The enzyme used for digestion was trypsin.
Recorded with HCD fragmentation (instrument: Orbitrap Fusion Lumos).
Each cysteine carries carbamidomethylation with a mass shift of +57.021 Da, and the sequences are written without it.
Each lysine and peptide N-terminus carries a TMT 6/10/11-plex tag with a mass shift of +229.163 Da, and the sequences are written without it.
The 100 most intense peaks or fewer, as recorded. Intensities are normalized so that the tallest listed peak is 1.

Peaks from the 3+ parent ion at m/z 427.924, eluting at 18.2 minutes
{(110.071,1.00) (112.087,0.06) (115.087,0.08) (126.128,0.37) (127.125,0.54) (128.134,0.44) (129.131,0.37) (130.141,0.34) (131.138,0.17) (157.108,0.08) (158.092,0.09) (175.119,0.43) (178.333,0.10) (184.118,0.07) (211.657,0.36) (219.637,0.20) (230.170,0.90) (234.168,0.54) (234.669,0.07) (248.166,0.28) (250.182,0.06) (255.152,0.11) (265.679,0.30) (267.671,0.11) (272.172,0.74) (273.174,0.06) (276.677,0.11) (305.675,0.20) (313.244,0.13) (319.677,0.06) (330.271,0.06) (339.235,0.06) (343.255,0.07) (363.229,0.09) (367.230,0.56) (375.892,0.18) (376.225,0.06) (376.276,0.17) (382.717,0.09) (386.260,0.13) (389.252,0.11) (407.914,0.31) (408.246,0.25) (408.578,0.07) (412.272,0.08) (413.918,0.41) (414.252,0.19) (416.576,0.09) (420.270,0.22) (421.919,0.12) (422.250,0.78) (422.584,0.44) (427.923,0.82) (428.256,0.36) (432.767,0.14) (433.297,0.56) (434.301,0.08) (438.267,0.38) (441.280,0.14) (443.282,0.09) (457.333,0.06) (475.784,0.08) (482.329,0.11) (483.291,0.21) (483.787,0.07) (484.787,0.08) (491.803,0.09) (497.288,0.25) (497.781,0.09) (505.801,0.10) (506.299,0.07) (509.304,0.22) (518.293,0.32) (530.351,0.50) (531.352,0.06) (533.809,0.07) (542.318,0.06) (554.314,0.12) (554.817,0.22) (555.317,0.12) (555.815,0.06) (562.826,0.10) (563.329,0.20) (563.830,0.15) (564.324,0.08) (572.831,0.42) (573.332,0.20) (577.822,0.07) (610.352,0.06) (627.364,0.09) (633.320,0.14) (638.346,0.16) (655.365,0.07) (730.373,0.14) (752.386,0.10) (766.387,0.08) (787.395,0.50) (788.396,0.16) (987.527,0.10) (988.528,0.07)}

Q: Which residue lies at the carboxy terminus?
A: Arginine (R).

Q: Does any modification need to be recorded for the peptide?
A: No, there is none to report.

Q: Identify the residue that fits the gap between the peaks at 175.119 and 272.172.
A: They sit 97.053 apart, and that matches proline (P) (residue mass 97.053).

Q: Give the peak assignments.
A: y1 (175.119) | y2 (272.172) | b1 (343.255) | b2^2 (250.182) | b4^2 (363.229) | b5^2 (441.280) | b6^2 (505.801) | y1-H2O (157.108) | y1-NH3 (158.092) | y6-NH3 (766.387) | b2-NH3 (482.329) | b5-NH3^2 (432.767) | b6-NH3^2 (497.288) | parent-H2O^3 (421.919) | parent-NH3^3 (422.250) | parent^3 (427.923) | immonium R-NH3 (112.087) | tag ion (230.170) | tag reporter (126.128) | tag reporter (127.125) | tag reporter (128.134) | tag reporter (129.131) | tag reporter (130.141) | tag reporter (131.138) | y2 M+1 (273.174) | parent-NH3^3 M+1 (422.584) | parent^3 M+1 (428.256) | b6^2 M+1 (506.299)

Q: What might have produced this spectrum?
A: LRPEREPR
Reliability: very high
Next best: n/a
Another precursor seems to contribute: HAAENPGK (3+), giving y1 (376.276) | y2 (433.297) | b2 (438.267) | b3 (509.304) | y3 (530.351) | b4 (638.346) | b5 (752.386)